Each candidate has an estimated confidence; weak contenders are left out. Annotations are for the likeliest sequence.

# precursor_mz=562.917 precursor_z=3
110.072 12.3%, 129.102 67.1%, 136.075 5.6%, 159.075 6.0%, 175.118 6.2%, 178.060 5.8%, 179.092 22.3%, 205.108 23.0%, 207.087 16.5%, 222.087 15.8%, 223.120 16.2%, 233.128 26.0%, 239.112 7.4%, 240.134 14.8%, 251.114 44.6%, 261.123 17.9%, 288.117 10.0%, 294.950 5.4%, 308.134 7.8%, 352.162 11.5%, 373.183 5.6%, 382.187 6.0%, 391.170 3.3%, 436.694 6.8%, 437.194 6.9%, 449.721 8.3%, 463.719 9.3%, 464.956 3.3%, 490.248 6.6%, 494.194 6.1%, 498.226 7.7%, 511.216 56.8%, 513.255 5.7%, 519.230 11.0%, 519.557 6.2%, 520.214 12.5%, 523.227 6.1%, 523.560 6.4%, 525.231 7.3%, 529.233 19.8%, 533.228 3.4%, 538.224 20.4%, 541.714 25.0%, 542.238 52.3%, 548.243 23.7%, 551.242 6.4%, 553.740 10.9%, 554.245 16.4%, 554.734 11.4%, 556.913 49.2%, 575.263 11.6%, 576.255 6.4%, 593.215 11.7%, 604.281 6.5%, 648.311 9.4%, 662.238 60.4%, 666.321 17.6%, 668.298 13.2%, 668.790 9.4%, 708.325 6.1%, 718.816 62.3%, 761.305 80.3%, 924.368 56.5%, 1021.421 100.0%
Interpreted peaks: 718.816 y(11) 2+; 556.913 parent-H2O 3+; 110.072 Imm-H; 136.075 Imm-Y
Match: IHTGEKPYRC[Carbamidomethyl]HEC[Carbamidomethyl] - 60%

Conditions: The biological source of the sample is Homo sapiens. The fragmentation method was HCD.